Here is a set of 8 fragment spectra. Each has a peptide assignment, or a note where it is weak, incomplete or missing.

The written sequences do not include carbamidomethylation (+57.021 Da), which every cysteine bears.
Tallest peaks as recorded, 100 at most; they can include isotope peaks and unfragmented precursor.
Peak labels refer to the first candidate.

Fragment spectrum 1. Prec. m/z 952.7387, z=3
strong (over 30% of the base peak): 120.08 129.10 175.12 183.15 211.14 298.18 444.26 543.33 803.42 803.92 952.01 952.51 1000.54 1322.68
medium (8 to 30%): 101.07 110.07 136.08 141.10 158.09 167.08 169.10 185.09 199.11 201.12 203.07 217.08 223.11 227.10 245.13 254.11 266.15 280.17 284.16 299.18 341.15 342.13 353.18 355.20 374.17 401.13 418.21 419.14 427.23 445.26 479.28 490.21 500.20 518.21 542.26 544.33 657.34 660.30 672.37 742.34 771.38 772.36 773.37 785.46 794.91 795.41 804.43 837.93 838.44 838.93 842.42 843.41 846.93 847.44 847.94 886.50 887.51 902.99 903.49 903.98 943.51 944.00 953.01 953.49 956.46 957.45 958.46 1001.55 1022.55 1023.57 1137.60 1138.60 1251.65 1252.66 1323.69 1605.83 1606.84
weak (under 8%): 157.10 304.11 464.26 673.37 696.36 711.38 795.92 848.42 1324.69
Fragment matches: y1 at 175.12, y3 at 418.21, y4^2 at 266.15, b2 at 203.07, b3 at 304.11, b4 at 419.14, b5 at 518.21, y1-17 at 158.09, y6-98 at 657.34, y7-98 at 771.38, y8-98 at 842.42, y9-98 at 956.46, b4-18 at 401.13, b5-18 at 500.20, a5 at 490.21, imm(F) at 120.08, imm(Y) at 136.08
Proposed peptide: SDTDVSYFDPEFTNALNANGS[Phospho]LNER
Estimated probability: 0.99
Alternatives: none found
Mods: phosphorylation on S21
Calculated mass: 2855.1923 Da
Matched intensity: 16%

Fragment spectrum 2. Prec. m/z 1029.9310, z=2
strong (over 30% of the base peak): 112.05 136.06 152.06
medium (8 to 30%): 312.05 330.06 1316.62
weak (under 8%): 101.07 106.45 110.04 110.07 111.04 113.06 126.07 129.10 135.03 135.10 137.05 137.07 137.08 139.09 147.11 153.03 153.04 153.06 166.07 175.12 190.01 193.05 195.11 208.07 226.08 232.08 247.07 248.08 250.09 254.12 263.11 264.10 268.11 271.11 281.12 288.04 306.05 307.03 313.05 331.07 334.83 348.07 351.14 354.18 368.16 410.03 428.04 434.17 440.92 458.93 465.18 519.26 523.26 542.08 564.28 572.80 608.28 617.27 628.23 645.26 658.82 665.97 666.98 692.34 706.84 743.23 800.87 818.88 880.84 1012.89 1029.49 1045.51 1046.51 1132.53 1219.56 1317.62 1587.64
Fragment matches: y1 at 175.12, y6 at 564.28, y7 at 692.34, y10 at 1045.51, y10^2 at 523.26, y11 at 1132.53, y12 at 1219.56, y13 at 1316.62, y13^2 at 658.82, b3-18 at 281.12, b4-98 at 368.16, b6-98 at 645.26, imm(Q) at 101.07, y10+i at 1046.51, y13+i at 1317.62
Proposed peptide: NPSS[Phospho]NYPSSPQQQGGTSSR
Estimated probability: 0.35
Alternatives: NPS[Phospho]SNYPSSPQQQGGTSSR (0.30); NPSSNY[Phospho]PSSPQQQGGTSSR (0.25)

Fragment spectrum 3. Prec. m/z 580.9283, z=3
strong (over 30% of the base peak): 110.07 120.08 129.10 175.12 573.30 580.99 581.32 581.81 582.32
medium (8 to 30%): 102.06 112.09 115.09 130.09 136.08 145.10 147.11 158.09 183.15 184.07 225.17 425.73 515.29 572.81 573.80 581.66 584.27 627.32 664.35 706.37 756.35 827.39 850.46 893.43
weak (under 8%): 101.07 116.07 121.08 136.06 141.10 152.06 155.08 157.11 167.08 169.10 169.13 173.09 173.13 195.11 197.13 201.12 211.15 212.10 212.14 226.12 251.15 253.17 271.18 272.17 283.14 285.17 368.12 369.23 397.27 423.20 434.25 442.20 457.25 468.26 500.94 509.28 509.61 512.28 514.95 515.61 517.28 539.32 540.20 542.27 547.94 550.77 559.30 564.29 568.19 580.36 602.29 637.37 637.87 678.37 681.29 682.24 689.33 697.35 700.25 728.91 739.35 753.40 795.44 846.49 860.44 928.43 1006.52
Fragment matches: y1 at 147.11, y4 at 512.28, y5 at 627.32, y6 at 756.35, y7 at 827.39, y8 at 928.43, b6 at 700.25, y1-18 at 129.10, y1-17 at 130.09, b2-98 at 212.14, b6-98 at 602.29, b6-18 at 682.24, imm(E) at 102.06, imm(H) at 110.07
Proposed peptide: KT[Phospho]TSDSLTAEDDHLK
Estimated probability: 0.40
Alternatives: KTTS[Phospho]DSLTAEDDHLK (0.25); KTT[Phospho]SDSLTAEDDHLK (0.15); KTTSDS[Phospho]LTAEDDHLK (0.10)

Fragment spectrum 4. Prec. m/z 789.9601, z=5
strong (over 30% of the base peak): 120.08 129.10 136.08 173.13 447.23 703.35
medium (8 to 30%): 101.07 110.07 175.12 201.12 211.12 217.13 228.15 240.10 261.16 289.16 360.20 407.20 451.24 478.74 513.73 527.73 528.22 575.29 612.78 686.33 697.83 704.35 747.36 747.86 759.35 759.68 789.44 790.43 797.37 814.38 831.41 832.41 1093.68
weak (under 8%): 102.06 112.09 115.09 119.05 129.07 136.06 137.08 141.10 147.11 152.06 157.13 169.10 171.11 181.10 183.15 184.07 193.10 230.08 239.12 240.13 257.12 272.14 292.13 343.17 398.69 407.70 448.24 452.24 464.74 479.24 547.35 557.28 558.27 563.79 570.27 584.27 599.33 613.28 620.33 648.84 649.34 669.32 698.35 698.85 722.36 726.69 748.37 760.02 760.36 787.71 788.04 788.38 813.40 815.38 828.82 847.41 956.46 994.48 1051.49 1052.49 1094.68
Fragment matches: y1 at 175.12, y2 at 289.16, y3 at 360.20, y4 at 447.23, y5 at 575.29, y6 at 703.35, y7 at 831.41, y8 at 994.48, y9 at 1051.49, b2 at 228.15, b10^2 at 527.73, b11^2 at 584.27, b12^2 at 612.78, b13^2 at 669.32, b14^2 at 697.83, b15^2 at 747.36, b23^3 at 759.35, y2-17 at 272.14, y3-17 at 343.17, y5-18 at 557.28, y5-17 at 558.27, y6-17 at 686.33, y7-18 at 813.40, y7-17 at 814.38, y7-18^2 at 407.20, b2-17 at 211.12, b5-98 at 451.24, b8-98 at 722.36, b10-98 at 956.46, b10-98^2 at 478.74, b12-98^2 at 563.79, b13-98^2 at 620.33, b14-98^2 at 648.84, b17-18^2 at 847.41, int. IG at 171.11, int. ND at 230.08, int. TH at 239.12, int. QQ at 257.12, int. YQ at 292.13, imm(Q) at 101.07, imm(H) at 110.07, imm(R-17) at 112.09, imm(Y) at 136.08, imm(Y)+i at 137.08, y7-18^2+i at 407.70, y4+i at 448.24, b5-98+i at 452.24, b10-98^2+i at 479.24, b14-98^2+i at 649.34, y6+i at 704.35, b15^2+i at 747.86, b15^2+2i at 748.37, b23^3+i at 759.68, b23^3+2i at 760.02, b23^3+3i at 760.36, y7-17+i at 815.38, y7+i at 832.41, y9+i at 1052.49
Proposed peptide: ARPGS[Phospho]PSSPHIGLGVMSPTHDGGIYNDNGYQQQSANR
Estimated probability: 0.75
Alternatives: ARPGSPSS[Phospho]PHIGLGVMSPTHDGGIYNDNGYQQQSANR (0.20)

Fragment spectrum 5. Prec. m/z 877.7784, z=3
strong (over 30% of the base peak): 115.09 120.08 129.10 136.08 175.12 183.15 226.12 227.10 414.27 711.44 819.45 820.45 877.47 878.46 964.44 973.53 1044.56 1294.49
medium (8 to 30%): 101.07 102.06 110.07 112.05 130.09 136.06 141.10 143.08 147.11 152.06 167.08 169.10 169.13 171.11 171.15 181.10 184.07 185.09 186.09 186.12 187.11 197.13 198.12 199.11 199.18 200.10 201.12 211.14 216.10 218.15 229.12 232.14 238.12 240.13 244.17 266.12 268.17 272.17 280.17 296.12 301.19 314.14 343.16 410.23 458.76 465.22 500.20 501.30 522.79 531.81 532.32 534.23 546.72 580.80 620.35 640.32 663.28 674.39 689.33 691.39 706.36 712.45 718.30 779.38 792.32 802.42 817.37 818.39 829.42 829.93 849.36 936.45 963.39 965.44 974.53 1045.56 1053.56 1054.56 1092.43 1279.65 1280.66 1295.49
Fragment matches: y1 at 147.11, y2 at 218.15, y4 at 414.27, y5 at 501.30, y7 at 711.44, y13^2 at 689.33, b5 at 620.35, b6 at 691.39, b7 at 819.45, b7^2 at 410.23, b8^2 at 458.76, b9 at 1044.56, b9^2 at 522.79, y1-18 at 129.10, y1-17 at 130.09, y2-17 at 201.12, y11-98 at 1053.56, y13-98 at 1279.65, y13-98^2 at 640.32, b7-17 at 802.42, a2 at 199.18, int. PVA at 268.17, int. PES-18 at 296.12, int. PES at 314.14, int. QHQA at 465.22, int. PESAD at 500.20, imm(Q) at 101.07, imm(E) at 102.06, imm(H) at 110.07, y7+i at 712.45, b7+i at 820.45, b9+i at 1045.56, y11-98+i at 1054.56, y13-98+i at 1280.66
Proposed peptide: ILQHQAQPQPLPESADS[Phospho]PLSPVAK
Estimated probability: 0.90
Alternatives: ILQHQAQPQPLPES[Phospho]ADSPLSPVAK (0.10)
Mods: phosphorylation on S17
Calculated mass: 2630.3105 Da
Matched intensity: 36%

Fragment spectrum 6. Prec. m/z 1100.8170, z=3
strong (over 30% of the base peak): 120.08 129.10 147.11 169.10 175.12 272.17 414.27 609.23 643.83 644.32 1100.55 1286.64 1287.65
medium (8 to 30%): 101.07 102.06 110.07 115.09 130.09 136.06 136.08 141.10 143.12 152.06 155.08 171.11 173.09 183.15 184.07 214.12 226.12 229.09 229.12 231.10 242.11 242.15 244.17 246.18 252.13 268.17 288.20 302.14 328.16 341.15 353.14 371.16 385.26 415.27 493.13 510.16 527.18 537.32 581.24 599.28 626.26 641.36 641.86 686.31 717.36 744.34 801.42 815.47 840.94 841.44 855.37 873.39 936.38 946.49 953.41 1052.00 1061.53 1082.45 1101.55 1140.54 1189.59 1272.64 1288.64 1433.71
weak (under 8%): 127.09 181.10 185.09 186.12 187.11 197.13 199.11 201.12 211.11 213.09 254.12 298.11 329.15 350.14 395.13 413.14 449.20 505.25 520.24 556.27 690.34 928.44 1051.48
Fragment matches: y1 at 147.11, y2 at 246.18, y4 at 414.27, y8 at 815.47, y9 at 946.49, y10 at 1061.53, y12 at 1189.59, y13 at 1286.64, y13^2 at 643.83, y14 at 1433.71, y14^2 at 717.36, y1-18 at 129.10, y1-17 at 130.09, y21-98^2 at 1052.00, b3-18 at 184.07, b4-18 at 298.11, b5-17 at 413.14, b6-18 at 527.18, b7-18 at 626.26, b10-18 at 953.41, b11-18 at 1082.45, int. PGA at 226.12, int. PAV at 268.17, int. VNN at 328.16, int. NDV at 329.15, int. PGAD at 341.15, imm(E) at 102.06, imm(F) at 120.08, y4+i at 415.27, y13^2+i at 644.32, y13+i at 1287.65
Proposed peptide: GGSNNDVNNVEVESAT[Phospho]EAFPGADMGSKEPAVK
Estimated probability: 0.40
Alternatives: GGSNNDVNNVEVES[Phospho]ATEAFPGADMGSKEPAVK (0.35); GGS[Phospho]NNDVNNVEVESATEAFPGADMGSKEPAVK (0.15)

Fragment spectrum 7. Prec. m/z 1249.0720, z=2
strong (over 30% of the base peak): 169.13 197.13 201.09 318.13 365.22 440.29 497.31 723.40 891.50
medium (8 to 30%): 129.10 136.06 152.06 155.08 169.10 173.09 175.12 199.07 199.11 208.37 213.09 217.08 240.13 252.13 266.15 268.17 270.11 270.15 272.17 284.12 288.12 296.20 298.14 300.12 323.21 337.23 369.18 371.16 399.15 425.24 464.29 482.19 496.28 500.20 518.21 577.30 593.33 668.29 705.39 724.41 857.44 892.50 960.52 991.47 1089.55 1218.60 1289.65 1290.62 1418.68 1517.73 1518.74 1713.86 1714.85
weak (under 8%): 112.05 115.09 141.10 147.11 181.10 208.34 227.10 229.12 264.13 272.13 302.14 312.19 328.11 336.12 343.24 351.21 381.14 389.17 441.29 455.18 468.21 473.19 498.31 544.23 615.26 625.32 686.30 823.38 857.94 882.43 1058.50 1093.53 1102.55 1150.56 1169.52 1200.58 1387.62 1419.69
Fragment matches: y1 at 147.11, y3 at 343.24, y4 at 440.29, y5 at 497.31, y7 at 723.40, y9 at 891.50, y10 at 1058.50, y13 at 1387.62, b2 at 201.09, b3 at 288.12, b5 at 518.21, b6 at 615.26, b7 at 686.30, b9 at 882.43, y1-18 at 129.10, y7-18 at 705.39, y10-98 at 960.52, y11-98 at 1089.55, y11-18 at 1169.52, y12-98 at 1218.60, y13-98 at 1289.65, y14-98 at 1418.68, y17-98 at 1713.86, y17-98^2 at 857.44, b3-18 at 270.11, b4-18 at 399.15, b5-18 at 500.20, b7-18 at 668.29, a2 at 173.09, int. PA-28 at 141.10, int. GP at 155.08, int. PA at 169.10, int. PV-28 at 169.13, int. TP-18 at 181.10, int. PV at 197.13, int. ES-18 at 199.07, int. TP at 199.11, int. ES at 217.08, int. PE at 227.10, int. VE at 229.12, int. GPP at 252.13, int. PAP at 266.15, int. APV at 268.17, int. TPA at 270.15, int. PEG at 284.12, int. PVV at 296.20, int. APE at 298.14, int. SET-18 at 300.12, int. SET at 318.13, int. GPPV at 351.21, int. PAPV at 365.22, int. PVVE at 425.24, int. PAPVV at 464.29, int. PVVEA at 496.28, int. PEGPPV at 577.30, int. PAPVVE at 593.33, int. PVVEAE at 625.32, y4+i at 441.29, y5+i at 498.31, y7+i at 724.41, y17-98^2+i at 857.94, y9+i at 892.50, y14-98+i at 1419.69, y17-98+i at 1714.85
Proposed peptide: AESETPAPVVEAEES[Phospho]PAPEGPPVK
Estimated probability: 0.99
Alternatives: none found
Mods: phosphorylation on S15
Calculated mass: 2496.1309 Da
Matched intensity: 78%
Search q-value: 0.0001

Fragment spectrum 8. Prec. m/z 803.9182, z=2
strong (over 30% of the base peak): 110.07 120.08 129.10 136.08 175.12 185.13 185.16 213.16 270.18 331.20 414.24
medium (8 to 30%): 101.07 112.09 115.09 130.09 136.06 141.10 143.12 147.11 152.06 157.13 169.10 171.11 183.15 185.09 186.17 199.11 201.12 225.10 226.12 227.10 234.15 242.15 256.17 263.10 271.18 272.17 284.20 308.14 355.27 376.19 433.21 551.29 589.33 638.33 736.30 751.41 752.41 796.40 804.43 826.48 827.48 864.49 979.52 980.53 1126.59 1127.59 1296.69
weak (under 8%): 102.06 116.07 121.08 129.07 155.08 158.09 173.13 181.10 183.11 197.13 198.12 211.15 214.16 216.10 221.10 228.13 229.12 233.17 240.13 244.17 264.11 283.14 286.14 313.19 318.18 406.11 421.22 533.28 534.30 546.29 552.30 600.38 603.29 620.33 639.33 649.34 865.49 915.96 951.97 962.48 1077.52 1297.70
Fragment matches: y1 at 147.11, y2 at 234.15, y3 at 331.20, y6 at 736.30, y8 at 962.48, b2 at 213.16, b3 at 270.18, y1-18 at 129.10, y1-17 at 130.09, y3-18 at 313.19, y4-98 at 414.24, y5-98 at 551.29, y6-98 at 638.33, y7-98 at 751.41, y8-98 at 864.49, y9-98 at 979.52, y10-98 at 1126.59, y12-98 at 1296.69, a2 at 185.16, int. LG-28 at 143.12, int. LG at 171.11, int. IS-28 at 173.13, int. IS-18 at 183.11, int. PS at 185.09, int. IS at 201.12, int. SH at 225.10, int. DL at 229.12, int. FD at 263.10, int. LGL at 284.20, int. GLF at 318.18, int. LFD at 376.19, int. SHT[Phospho] at 406.11, int. GLFD at 433.21, imm(H) at 110.07, imm(F) at 120.08, imm(F)+i at 121.08, a2+i at 186.17, b2+i at 214.16, b3+i at 271.18, y5-98+i at 552.30, y6-98+i at 639.33, y8-98+i at 865.49, y9-98+i at 980.53, y10-98+i at 1127.59, y12-98+i at 1297.70
Proposed peptide: VLGLFDLISHT[Phospho]PSK
Estimated probability: 0.98
Alternatives: none found
Mods: phosphorylation on T11
Calculated mass: 1605.8168 Da
Matched intensity: 61%

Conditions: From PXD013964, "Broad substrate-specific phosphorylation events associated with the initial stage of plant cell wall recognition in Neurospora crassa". The material is from Neurospora crassa. For digestion, trypsin was used. Spectrometer: Q Exactive.